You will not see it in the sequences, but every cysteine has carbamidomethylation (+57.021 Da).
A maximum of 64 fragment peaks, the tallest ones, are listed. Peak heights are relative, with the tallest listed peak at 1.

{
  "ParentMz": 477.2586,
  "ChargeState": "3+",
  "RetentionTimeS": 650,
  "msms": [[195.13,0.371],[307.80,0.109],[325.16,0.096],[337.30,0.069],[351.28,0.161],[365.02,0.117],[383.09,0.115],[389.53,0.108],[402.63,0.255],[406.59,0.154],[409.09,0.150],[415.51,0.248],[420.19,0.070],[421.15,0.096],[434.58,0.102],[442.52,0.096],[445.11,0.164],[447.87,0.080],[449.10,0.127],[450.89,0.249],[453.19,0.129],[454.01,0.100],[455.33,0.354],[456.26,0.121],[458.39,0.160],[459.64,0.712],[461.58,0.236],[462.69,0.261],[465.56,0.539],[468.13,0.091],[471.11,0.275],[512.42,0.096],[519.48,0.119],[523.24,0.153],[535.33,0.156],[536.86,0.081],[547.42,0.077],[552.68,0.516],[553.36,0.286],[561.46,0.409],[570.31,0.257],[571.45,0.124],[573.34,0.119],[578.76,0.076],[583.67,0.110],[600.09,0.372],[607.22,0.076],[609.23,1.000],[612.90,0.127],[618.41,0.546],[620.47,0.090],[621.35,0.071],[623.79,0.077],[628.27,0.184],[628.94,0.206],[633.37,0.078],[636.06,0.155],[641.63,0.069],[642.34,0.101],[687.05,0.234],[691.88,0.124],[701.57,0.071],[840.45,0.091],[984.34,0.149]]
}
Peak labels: 600.09 [y5], 701.57 [y6], 351.28 [y6(2+)], 420.19 [y7(2+)], 618.41 [y11(2+)], 687.05 [y12(2+)], 195.13 [b2], 421.15 [b4], 535.33 [b5], 642.34 [b12(2+)], 455.33 [b9-18(2+)], 633.37 [b12-18(2+)]
Best match: GHIINGHTPVQEK (prob. 99%)
Calculated monoisotopic mass: 1428.7474 Da
Bonds covered: 8 of 12
Protein: Fructose-1,6-bisphosphatase class 3 (fbp, A0A2T5IN67)
Position in protein: 535-547
Taxon: Trichococcus patagoniensis
Precursor neutral mass: 1428.754 Da
Residues the ladder does not order: P9-E12

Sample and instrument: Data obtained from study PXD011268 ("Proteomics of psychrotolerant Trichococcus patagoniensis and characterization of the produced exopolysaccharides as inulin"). Organism: Trichococcus patagoniensis. The sample: strain: DSM 18806T; material: cells; treatment: growth at 0 °C; extract: French press lysate, in-gel tryptic digest; fraction: gel slice b. Enzymatic digestion was performed using trypsin. How were the spectra acquired? On LTQ Orbitrap, using CID. Fragment tolerance: 0.5 m/z.